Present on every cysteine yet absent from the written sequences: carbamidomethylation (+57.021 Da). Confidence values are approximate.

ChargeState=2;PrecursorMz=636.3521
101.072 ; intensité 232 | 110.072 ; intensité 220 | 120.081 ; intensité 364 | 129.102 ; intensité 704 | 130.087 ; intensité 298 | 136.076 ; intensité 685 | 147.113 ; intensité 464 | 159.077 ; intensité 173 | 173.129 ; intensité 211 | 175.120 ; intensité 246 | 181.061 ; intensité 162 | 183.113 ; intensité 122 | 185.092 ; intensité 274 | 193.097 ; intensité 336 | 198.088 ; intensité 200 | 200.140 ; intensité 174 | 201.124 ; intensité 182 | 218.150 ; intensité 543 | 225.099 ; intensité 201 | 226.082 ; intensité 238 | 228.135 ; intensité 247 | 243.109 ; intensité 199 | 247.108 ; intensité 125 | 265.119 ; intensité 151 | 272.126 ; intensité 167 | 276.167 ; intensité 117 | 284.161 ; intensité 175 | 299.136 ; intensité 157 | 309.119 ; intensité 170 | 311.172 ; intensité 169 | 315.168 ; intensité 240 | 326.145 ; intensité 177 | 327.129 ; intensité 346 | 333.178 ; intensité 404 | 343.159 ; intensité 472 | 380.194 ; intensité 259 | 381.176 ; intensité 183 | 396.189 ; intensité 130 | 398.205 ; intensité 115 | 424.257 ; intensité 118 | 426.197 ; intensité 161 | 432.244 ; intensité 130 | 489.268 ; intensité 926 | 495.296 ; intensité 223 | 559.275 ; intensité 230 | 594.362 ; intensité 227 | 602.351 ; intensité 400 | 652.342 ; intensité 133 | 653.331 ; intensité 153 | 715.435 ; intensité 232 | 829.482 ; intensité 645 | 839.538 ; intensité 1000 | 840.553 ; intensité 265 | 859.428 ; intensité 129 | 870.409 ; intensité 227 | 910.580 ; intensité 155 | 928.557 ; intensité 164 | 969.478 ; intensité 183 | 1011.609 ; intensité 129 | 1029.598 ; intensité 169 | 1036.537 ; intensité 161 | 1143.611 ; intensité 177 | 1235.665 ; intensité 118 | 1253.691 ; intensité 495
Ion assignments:
a1: 101.072
y1-H2O: 129.102
y1-NH3: 130.087
y1: 147.113
y2-H2O: 200.140
y2-NH3: 201.124
y2: 218.150
b2-H2O: 225.099
b2-NH3: 226.082
int NL: 228.135
b2: 243.109
int GVD: 272.126
y3-H2O: 315.168
b3-H2O: 326.145
b3-NH3: 327.129
y3: 333.178
b4-NH3: 426.197
y4: 432.244
y5: 489.268
y6: 602.351
b6-H2O: 652.342
b6-NH3: 653.331
y7: 715.435
y8: 829.482
y9: 928.557
y10: 1029.598
b10-H2O: 1036.537
Candidate: QNTVNLIGVDAK
Match confidence: 99%
Modified residues: none; Formula: C54H94N16O19; Calculated monoisotopic mass: 1270.6881 Da; Explained intensity: 48%; Cleavages seen: 10 of 11; Residues whose order the peaks leave open: Q1-N2

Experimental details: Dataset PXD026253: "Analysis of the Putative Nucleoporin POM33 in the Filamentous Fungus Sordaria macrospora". Taxon: Sordaria macrospora. The sample: material: mycelium; medium: biomalt maize medium (BMM), liquid; time: 3 days growth; extract: anti-TagRFP-T pulldown, in-gel tryptic digest. enzyme=trypsin. Acquisition instrument: Q Exactive HF. Where isotope peaks gave a fragment's charge, it was converted to its singly charged m/z.